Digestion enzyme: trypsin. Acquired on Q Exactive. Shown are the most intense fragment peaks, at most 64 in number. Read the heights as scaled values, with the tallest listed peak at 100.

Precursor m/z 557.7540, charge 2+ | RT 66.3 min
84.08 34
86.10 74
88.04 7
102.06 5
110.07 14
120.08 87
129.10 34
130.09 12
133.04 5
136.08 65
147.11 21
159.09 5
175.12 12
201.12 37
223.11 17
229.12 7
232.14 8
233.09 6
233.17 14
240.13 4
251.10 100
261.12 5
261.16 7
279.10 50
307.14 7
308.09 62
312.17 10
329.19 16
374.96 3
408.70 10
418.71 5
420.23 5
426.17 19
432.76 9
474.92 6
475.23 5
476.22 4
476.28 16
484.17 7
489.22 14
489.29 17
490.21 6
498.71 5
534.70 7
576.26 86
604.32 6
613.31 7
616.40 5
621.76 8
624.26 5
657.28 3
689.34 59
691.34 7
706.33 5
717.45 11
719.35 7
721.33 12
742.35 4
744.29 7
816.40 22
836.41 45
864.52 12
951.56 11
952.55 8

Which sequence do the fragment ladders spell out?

The precursor appears at m/z 557.7540 with charge 2+; its neutral mass is 1113.493 Da.

y fragments, read from the C-terminus, starting with one water and one proton (19.018):
y1 175.12: +156.10 = R
y2 232.14: +57.02 = G
y3 329.19: +97.05 = P
y4 489.22: +160.03 = C(+57.02)
y5 576.26: +87.04 = S
y6 689.34: +113.08 = L/I
y7 836.41: +147.07 = F
Interval from the last y ion to the full peptide (MH+): 278.09 = a mass that would fit D + Y, or F + M, or M + M(+15.99)

Starting from a proton (1.007), the b series reads from the N-terminus:
b2 279.10: +278.09 = a mass that would fit D + Y, or F + M, or M + M(+15.99)
b3 426.17: +147.07 = F

Combined: <gap 278.09>FLSC(+57.02)PGR. These steps give only the mass of each gap. L is written for L/I.

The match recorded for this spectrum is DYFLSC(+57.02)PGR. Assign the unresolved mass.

DY weighs 278.090, for the gap of 278.09.
The whole peptide comes to 1113.491 Da, against 1113.493 measured.

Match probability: 0.99
Explained peaks:
immonium L/I: 86.10
a1: 88.04
immonium F: 120.08
immonium C(cam): 133.04
immonium Y: 136.08
y1: 175.12
LS internal: 201.12
y2: 232.14
FL-CO internal: 233.17
a2: 251.10
FL internal: 261.16
b2: 279.10
y3-NH3: 312.17
y3: 329.19
y7 2+: 418.71
b3: 426.17
y4: 489.22
y5: 576.26
y6: 689.34
y7: 836.41